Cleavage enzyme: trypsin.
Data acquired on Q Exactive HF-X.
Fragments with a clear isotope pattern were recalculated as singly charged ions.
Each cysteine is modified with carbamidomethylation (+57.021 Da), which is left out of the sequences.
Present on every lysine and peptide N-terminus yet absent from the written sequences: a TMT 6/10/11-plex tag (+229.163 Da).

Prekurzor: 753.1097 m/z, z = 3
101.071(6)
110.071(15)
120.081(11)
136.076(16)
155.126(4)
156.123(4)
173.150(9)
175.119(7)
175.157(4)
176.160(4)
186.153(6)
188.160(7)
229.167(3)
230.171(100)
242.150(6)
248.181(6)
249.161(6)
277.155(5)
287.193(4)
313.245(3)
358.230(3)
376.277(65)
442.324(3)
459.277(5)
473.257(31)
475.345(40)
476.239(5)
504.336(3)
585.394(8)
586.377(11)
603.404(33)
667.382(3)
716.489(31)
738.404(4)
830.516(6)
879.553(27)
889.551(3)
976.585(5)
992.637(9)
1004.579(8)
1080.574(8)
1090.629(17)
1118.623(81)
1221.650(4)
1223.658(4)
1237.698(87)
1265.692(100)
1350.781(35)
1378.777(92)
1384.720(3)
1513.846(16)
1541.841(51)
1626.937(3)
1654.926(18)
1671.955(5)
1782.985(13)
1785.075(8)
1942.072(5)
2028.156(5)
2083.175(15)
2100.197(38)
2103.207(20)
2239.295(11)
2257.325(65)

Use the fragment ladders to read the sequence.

Given a precursor m/z of 753.1097 and a charge of 3+, the neutral mass equals 2256.307 Da.

y-ion series, C-terminus onward, starting at 19.018 (water plus a proton):
y1 376.277: +357.259 = K(+229.16)
y2 475.345: +99.068 = V
y3 603.404: +128.059 = Q
y4 716.489: +113.085 = L/I
y5 879.553: +163.064 = Y
y6 992.637: +113.084 = L/I
y? 1785.075: +792.438 = a gap that this step does not resolve
Going from the last y ion to the whole peptide (MH+): 472.24 = perhaps D + Q, or E + N, after taking off the terminal +229.16 (order unknown)

Beginning at a proton (1.007), read the b ions from the N-terminus:
b1 287.193: +286.186 = G with the terminal +229.16
b2 358.230: +71.037 = A
b3 473.257: +115.027 = D
b4 830.516: +357.259 = K(+229.16)
b6 1004.579: +174.063 = perhaps S + S
b7 1118.623: +114.044 = N
b8 1265.692: +147.069 = F
b9 1378.777: +113.085 = L/I
b10 1541.841: +163.064 = Y
b11 1654.926: +113.085 = L/I
b12 1782.985: +128.059 = Q
The last b ion falls 456.32 short of MH+ minus water, which corresponds to perhaps K(+229.16) + V (order unknown)

The steps fix GADK<gap 174.063>NFLYLQVK, where a mass stands for residues that they leave open. L is written for L/I.

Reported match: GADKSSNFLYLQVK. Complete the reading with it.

- SS: calculated 174.064, observed 174.063
Whole peptide: calculated 2256.309 Da, measured 2256.307.

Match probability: 99%
Annotated peaks:
- 101.071: immonium Q
- 120.081: immonium F
- 136.076: immonium Y
- 230.171: whole tag
- 242.150: internal-LQ
- 249.161: internal-LY-CO
- 277.155: internal-LY
- 287.193: b1
- 358.230: b2
- 376.277: y1
- 459.277: b5^2
- 473.257: b3
- 475.345: y2
- 585.394: y3-H2O
- 586.377: y3-NH3
- 603.404: y3
- 716.489: y4
- 830.516: b4
- 879.553: y5
- 976.585: a6
- 992.637: y6
- 1004.579: b6
- 1090.629: a7
- 1118.623: b7
- 1237.698: a8
- 1265.692: b8
- 1350.781: a9
- 1378.777: b9
- 1513.846: a10
- 1541.841: b10
- 1626.937: a11
- 1654.926: b11
- 1782.985: b12
- 1785.075: y11
- 2257.325: precursor